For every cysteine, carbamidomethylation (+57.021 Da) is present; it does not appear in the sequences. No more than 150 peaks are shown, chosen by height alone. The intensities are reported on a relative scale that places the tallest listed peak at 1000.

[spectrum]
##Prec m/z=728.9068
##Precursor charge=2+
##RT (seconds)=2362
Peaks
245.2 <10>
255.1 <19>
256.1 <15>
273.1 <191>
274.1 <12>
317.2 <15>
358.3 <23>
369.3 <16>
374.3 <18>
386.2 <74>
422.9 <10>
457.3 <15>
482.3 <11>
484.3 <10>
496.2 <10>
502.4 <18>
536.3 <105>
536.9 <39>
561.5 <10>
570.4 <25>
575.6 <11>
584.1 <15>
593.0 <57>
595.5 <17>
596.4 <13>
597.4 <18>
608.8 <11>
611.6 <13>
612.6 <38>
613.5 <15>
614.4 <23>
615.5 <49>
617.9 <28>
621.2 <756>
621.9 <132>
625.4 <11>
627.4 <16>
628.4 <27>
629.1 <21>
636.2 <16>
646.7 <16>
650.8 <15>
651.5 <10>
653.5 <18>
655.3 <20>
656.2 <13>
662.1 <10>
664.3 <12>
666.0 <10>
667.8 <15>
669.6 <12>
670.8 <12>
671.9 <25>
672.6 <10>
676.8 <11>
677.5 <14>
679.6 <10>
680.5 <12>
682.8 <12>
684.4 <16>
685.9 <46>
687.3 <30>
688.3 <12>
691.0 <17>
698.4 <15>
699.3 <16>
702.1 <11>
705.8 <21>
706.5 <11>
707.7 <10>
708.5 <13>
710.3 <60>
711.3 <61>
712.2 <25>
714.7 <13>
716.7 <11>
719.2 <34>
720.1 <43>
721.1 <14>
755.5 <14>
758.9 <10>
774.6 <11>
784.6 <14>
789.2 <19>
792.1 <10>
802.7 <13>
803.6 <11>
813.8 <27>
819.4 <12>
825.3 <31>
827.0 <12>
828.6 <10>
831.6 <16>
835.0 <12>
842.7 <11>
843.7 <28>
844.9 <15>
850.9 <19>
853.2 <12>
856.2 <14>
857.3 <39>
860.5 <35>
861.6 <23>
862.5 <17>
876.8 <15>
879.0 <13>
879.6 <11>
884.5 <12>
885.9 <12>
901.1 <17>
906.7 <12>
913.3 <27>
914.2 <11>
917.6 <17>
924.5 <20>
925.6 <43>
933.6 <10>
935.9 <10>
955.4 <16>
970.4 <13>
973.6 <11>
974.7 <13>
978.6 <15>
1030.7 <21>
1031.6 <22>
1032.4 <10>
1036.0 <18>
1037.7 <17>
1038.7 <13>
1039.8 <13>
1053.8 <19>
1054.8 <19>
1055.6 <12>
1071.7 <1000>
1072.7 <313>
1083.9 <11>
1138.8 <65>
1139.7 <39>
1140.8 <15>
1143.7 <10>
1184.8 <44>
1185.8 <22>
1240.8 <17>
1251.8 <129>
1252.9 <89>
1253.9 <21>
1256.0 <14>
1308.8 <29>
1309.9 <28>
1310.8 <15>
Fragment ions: b3 273.1, a4 358.3, b4 386.2, y9 2+ 536.3, y10 2+ 593.0, b6 614.4, y5 615.5, y11 2+ 628.4, y12 2+ 671.9, b7-NH3 710.3, prec-H2O 2+ 720.1, y7 843.7, y9 1071.7, y9 isotope 1072.7, y10 1184.8, y10 isotope 1185.8
Peptide call: NSAIPMLDLKNIK (high)
Modifications: none
Monoisotopic mass: 1455.8119 Da
Precursor error: -8.8 ppm
Share of listed intensity explained: 38%
Backbone bonds with an ion: 6 of 12
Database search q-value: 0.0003
Protein: 2,3,4,5-tetrahydropyridine-2,6-dicarboxylate N-acetyltransferase (dapH, O34981)
Residues: 79-91
Species: Bacillus subtilis
Order not shown by the fragments: P5-M6, L7-D8, L9-K13

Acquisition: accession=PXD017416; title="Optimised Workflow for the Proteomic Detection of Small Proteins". Sample origin: Bacillus subtilis subsp. subtilis str. 168. Sample conditions: strain: 168 trp+; material: cells (intracellular proteins); extract: Arg-C digest; method: LTQ Orbitrap Elite, CID. For these spectra the fragmentation method was CID. Fragment tolerance: 0.5 m/z.